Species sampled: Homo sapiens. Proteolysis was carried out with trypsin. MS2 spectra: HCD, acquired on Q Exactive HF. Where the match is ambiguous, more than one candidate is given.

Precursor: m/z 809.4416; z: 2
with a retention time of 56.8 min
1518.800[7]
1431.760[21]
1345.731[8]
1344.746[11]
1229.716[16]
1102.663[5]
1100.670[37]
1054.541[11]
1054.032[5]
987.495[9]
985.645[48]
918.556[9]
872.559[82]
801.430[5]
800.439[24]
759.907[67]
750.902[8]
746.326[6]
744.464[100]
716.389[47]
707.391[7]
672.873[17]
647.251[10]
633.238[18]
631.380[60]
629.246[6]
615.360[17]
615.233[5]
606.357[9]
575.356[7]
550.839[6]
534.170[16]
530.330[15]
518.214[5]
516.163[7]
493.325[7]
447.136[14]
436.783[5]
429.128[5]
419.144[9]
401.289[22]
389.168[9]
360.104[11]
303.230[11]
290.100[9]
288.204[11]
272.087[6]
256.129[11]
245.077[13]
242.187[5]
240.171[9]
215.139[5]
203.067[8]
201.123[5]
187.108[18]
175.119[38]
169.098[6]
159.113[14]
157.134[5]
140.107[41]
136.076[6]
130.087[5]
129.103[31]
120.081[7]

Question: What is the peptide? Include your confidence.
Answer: VSSDEDLKLTELLR (99%)

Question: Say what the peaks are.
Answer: a2+ = 159.113, b2-H2O+ = 169.098, y1+ = 175.119, b2+ = 187.108, SD internal = 203.067, LT internal = 215.139, LK internal = 242.187, DE internal = 245.077, b3-H2O+ = 256.129, SSD-H2O internal = 272.087, y2+ = 288.204, SSD internal = 290.100, DED internal = 360.104, b4+ = 389.168, y3+ = 401.289, SSDE internal = 419.144, y7++ = 436.783, SDED internal = 447.136, y8++ = 493.325, b5+ = 518.214, y4+ = 530.330, y9++ = 550.839, y10-H2O++ = 606.357, b6-H2O+ = 615.233, y10++ = 615.360, y5+ = 631.380, b6+ = 633.238, y11++ = 672.873, y12-H2O++ = 707.391, y12++ = 716.389, y6+ = 744.464, b7+ = 746.326, y13-H2O++ = 750.902, y13++ = 759.907, precursor-H2O++ = 800.439, y7+ = 872.559, y8+ = 985.645, b9+ = 987.495, y9+ = 1100.670, y10+ = 1229.716, y11+ = 1344.746, y12+ = 1431.760, y13+ = 1518.800